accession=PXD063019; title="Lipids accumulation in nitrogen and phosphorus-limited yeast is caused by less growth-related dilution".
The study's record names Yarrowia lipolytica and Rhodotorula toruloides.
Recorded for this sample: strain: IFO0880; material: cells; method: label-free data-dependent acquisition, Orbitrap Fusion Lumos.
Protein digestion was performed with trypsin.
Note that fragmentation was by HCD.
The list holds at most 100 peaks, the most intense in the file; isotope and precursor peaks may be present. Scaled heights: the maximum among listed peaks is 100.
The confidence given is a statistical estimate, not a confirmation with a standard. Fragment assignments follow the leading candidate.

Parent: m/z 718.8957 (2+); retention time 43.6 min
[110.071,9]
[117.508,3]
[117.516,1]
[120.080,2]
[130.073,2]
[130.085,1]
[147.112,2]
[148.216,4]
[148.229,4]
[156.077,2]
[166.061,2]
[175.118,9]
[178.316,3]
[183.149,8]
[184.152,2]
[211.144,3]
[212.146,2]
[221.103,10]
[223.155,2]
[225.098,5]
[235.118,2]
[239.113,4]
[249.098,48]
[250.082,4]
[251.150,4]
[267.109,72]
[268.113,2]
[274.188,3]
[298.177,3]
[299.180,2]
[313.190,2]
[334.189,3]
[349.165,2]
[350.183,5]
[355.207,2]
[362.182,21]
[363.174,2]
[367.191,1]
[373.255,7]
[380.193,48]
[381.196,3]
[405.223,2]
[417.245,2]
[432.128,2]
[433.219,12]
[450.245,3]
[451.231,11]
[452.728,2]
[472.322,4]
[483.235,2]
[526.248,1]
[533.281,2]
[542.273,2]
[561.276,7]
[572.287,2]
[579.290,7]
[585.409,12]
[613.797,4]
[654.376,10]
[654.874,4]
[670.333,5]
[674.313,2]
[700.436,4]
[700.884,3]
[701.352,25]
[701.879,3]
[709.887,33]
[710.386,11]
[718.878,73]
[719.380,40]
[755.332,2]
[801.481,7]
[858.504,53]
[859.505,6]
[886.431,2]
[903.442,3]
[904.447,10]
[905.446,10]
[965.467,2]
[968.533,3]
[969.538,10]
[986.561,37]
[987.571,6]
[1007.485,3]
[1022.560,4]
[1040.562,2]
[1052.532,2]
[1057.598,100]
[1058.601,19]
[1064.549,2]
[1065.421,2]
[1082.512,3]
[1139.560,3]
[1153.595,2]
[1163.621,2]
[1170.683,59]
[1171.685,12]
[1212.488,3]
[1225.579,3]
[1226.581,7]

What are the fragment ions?
110.071,imm(H)
175.118,y1
223.155,internal-HI-CO
239.113,a2
249.098,b2-H2O
251.150,internal-HI
267.109,b2
268.113,b2 13C
274.188,y2
362.182,b3-H2O
373.255,y3
380.193,b3
381.196,b3 13C
433.219,b4-H2O
450.245,internal-HIAQ
451.231,b4
472.322,y4
483.235,b9^2
561.276,b5-H2O
579.290,b5
585.409,y5
654.376,y12^2
654.874,y12^2 13C
700.436,y6
709.887,parent-H2O^2
710.386,parent-H2O^2 13C
801.481,y7
858.504,y8
859.505,y8 13C
965.467,b9
969.538,y9-NH3
986.561,y9
987.571,y9 13C
1040.562,y10-NH3
1057.598,y10
1058.601,y10 13C
1170.683,y11
1171.685,y11 13C

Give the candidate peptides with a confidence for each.
EHIAQGTDIVVVR
Match confidence: 0.99

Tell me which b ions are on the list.
b2, b3, b4, b5 and b9.

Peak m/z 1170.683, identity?
The ion y11 gives the peak at m/z 1170.683; it corresponds to the last 11 residues (IAQGTDIVVVR), charge 1+.

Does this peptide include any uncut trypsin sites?
The peptide contains none.